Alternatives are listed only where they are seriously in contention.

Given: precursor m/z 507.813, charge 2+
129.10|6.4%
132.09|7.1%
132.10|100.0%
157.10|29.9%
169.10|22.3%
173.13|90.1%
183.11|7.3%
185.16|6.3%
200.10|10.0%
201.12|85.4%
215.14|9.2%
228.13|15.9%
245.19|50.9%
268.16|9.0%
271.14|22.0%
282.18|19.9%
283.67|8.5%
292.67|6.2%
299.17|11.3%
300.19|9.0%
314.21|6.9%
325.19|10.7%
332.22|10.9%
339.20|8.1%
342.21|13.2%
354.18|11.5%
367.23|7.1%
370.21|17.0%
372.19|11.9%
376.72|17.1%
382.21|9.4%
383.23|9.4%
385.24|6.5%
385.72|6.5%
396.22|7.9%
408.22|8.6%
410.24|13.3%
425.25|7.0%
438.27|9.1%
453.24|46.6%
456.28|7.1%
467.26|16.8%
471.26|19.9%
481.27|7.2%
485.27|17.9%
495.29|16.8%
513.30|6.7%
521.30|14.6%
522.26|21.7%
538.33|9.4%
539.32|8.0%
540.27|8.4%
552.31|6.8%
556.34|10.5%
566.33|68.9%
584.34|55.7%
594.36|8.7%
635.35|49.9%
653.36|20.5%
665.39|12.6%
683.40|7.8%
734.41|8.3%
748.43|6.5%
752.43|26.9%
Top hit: VGAAATLVSLL
Confidence in the match: confident
Mods: none | Cleavages seen: 9 of 10 | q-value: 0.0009 | Stretches of unproven order: V1-G2
Peak identities:
y1: 132.10
int. SL-CO: 173.13
int. SL: 201.12
b7-H2O: 566.33
b7: 584.34
y2: 245.19
b6-H2O: 453.24
b2: 157.10
b9-H2O: 752.43
int. GAAA: 271.14
b6: 471.26
int. LVS-H2O: 282.18
b5: 370.21
b3: 228.13
a5: 342.21
b8-H2O: 665.39
b4: 299.17
y3: 332.22
a7: 556.34
int. GAA: 200.10
int. TL: 215.14
int. LVS: 300.19
b8: 683.40
int. SL-H2O: 183.11
y3-H2O: 314.21
int. ATLV: 385.24
a2: 129.10

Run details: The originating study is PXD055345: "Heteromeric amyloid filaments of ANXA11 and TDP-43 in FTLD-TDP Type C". Sample species: Homo sapiens. Sample conditions: material: prefrontal cortex, sarkosyl-insoluble filament extract; clinical group: FTLD-TDP type C; extract: sarkosyl-insoluble, chymotrypsin digest; fraction: 1. Proteins were proteolysed with chymotrypsin. Spectra from Q Exactive Plus, fragmentation method HCD.